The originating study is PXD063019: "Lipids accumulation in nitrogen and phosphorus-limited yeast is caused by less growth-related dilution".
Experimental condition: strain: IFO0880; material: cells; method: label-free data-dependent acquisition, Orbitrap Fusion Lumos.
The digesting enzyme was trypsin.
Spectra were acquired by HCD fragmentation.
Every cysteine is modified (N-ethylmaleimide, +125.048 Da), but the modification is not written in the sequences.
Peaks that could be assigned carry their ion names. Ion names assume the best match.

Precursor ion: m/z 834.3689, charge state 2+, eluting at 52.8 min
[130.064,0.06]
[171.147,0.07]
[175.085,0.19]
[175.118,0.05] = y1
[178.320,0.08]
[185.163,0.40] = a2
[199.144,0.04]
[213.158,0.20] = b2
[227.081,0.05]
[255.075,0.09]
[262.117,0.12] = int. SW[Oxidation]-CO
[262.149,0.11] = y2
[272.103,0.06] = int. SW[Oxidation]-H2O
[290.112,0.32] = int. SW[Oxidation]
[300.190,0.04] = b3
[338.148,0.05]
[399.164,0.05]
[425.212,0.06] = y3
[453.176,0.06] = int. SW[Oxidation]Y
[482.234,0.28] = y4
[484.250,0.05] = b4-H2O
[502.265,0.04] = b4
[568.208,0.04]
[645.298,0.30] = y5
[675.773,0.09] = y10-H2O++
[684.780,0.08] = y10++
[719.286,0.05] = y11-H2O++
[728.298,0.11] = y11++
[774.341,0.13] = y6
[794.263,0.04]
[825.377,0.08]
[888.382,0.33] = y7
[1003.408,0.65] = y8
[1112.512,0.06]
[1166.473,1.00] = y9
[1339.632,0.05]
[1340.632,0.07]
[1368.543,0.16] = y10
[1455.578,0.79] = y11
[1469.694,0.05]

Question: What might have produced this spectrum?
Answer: LVSW[Oxidation]YDNEYGYSR
Confidence: 90%

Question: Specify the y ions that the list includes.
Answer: y1, y2, y3, y4, y5, y6, y7, y8, y9, y10 and y11.

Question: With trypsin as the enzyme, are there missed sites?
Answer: No missed cleavages.

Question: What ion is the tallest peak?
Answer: The identity of the m/z 1166.473 peak is y9: the last 9 residues (YDNEYGYSR), charge 1+.

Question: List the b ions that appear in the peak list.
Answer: b2, b3 and b4.